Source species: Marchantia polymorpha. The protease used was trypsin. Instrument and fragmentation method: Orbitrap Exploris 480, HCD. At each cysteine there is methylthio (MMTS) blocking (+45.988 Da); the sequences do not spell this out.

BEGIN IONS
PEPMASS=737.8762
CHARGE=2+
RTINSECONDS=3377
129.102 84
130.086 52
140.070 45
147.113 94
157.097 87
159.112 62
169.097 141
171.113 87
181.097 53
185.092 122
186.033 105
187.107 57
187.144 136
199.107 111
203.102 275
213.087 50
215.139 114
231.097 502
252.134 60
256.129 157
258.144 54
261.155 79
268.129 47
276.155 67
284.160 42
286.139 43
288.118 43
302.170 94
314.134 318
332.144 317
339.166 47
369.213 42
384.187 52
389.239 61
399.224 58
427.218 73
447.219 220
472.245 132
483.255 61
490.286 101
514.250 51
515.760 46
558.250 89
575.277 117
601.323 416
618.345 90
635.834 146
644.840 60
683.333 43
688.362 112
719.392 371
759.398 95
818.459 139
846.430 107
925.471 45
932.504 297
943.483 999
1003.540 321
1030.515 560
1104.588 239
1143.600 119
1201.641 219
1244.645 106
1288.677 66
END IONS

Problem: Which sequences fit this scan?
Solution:
1) TETLSPSALQGEGGK, high, 90%

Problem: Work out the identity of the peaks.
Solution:
ion	m/z
y1	147.113
y3	261.155
y5	447.219
y6	575.277
y7	688.362
y8	759.398
y9	846.430
y10	943.483
y10 2+	472.245
y11	1030.515
y11 2+	515.760
y12	1143.600
y13	1244.645
b2	231.097
b3	332.144
y1-H2O	129.102
y1-NH3	130.086
y2-NH3	187.107
y6-NH3	558.250
y10-H2O	925.471
b2-H2O	213.087
b3-H2O	314.134
b4-H2O	427.218
b5-H2O	514.250
a2	203.102
int(SP-CO)	157.097
int(SP)	185.092
int(TL-CO)	187.144
int(TL)	215.139
int(PSA)	256.129
int(TLS-H2O)	284.160
int(TLS)	302.170
int(PSAL)	369.213
int(TLSP)	399.224
Likely also present: VSSPTANVTQTLEK (2+), giving y2 276.155, y3 389.239, y4 490.286, y5 618.345, y6 719.392, y7 818.459, y8 932.504, y9 1003.540, y10 1104.588, y11 1201.641, y12 1288.677